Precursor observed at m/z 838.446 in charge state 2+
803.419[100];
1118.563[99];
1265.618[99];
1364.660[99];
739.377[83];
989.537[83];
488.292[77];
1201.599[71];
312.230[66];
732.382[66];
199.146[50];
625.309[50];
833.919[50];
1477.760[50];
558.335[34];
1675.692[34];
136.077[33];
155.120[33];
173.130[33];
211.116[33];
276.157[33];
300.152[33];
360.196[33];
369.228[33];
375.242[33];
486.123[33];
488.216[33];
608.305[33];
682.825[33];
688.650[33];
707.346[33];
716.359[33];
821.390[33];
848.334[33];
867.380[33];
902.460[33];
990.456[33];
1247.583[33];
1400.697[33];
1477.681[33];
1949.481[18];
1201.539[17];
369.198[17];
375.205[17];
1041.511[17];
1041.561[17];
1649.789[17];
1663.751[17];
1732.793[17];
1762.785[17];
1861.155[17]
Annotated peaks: y(2) +EK at 276.157 | y(6) at 732.382 | y(7) +A at 803.419 | y(9) +SV at 989.537 | y(10) +E at 1118.563 | y(11) +M(+15.99) at 1265.618 | y(12) +V at 1364.660 | y(13) +L at 1477.760 | y(13)²⁺ at 739.377 | b(2) +VV at 199.146 | b(3) +L at 312.230 | b(5) +VM(+15.99) at 558.335 | y(11)-CH4SO at 1201.599 | y(11)-H2O at 1247.583 | int(LVM(+15.99)) at 360.196
First choice: VVLVM(+15.99)ESVADELVEK
Confidence: near certain, 99%
Could also be: nothing close
Mods: oxidation on M5
Formula: C73H126N16O26S
Calculated mass: 1674.8750 Da
Explained intensity: 48%
Bonds covered: 8 of 14
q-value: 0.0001
Observed mass: 1674.877 Da

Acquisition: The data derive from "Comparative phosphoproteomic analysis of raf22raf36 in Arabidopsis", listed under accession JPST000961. The biological material was derived from Arabidopsis thaliana. The protease used was trypsin. Run on TripleTOF 5600.